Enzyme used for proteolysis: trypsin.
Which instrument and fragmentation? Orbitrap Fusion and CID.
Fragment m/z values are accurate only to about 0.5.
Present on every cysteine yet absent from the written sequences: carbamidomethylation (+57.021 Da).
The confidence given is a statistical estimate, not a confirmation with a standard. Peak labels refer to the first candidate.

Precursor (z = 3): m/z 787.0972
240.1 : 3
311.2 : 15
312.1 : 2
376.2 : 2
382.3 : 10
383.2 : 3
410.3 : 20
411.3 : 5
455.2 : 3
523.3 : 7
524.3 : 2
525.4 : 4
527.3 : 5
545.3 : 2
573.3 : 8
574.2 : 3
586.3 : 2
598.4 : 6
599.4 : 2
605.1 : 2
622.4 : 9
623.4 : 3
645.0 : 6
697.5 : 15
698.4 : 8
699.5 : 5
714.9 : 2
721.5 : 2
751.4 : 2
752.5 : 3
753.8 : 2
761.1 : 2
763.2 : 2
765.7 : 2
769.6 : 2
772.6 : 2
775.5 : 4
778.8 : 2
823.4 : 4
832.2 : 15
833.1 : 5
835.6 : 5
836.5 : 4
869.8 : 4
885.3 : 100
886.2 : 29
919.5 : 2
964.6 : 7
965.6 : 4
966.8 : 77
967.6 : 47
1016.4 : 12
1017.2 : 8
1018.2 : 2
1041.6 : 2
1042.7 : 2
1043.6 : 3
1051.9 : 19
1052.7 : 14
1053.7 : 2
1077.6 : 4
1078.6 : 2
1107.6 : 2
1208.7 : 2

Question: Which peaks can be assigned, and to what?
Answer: {"y4": 376.2, "y5": 523.3, "y6": 622.4, "y7": 721.5, "y8": 835.6, "y9": 964.6, "y10": 1077.6, "y11": 1208.7, "y15(2+)": 832.2, "b5": 527.3, "b7": 697.5, "y5 M+1": 524.3, "y6 M+1": 623.4, "y9 M+1": 965.6, "y10 M+1": 1078.6}

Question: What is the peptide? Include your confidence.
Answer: VAKDLGIPEEVMLENVVFTGAK
Estimated confidence: very likely, 90%

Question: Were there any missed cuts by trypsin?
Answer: Missed sites: 1, after K3.